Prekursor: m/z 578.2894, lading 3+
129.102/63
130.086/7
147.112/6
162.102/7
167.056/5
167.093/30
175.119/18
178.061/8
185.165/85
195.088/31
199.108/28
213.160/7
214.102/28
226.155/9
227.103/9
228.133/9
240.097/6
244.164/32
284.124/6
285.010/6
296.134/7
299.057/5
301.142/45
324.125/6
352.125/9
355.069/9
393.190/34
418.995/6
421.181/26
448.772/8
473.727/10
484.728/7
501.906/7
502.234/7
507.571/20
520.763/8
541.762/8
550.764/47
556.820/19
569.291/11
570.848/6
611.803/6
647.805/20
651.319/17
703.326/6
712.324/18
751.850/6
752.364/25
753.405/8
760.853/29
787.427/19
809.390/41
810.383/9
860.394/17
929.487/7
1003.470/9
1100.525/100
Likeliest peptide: LVPEGHPGHGTGYQQR
Confidence: 99%
Other contenders: none
Monoisotopic mass: 1731.8441 Da; Bond coverage: 11 of 15; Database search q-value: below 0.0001; Protein: UBX domain-containing protein 4 (DPMN_058112, A0A9D4C151); Position in protein: 434-449; Species: Dreissena polymorpha; Measured neutral mass: 1731.846 Da; Order not shown by the fragments: G5-H6, G12-Q15
Matched peaks:
y1: 175.12
y5: 651.32
y6: 752.36
y7: 809.39
y8++: 473.73
y9: 1003.47
y9++: 502.23
y10: 1100.53
y10++: 550.76
y12++: 647.81
y13++: 712.32
y14++: 760.85
y14+++: 507.57
y15++: 810.38
b2: 213.16
y13-H2O++: 703.33
y14-H2O++: 751.85
a2: 185.17
GH-CO internal: 167.09
GH internal: 195.09
PE-CO internal: 199.11
PE internal: 227.10
PEG internal: 284.12
HGT internal: 296.13
PEGH internal: 421.18

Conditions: The sample comes from Dreissena polymorpha. Proteogenomic study of zebra mussel hemolymph combining RNA-seq-derived protein databases with shotgun proteomics to discover immune proteins in hemocytes and plasma. Four hemolymph-derived protein samples were analysed. Cleaved with trypsin. MS/MS acquired on Q Exactive.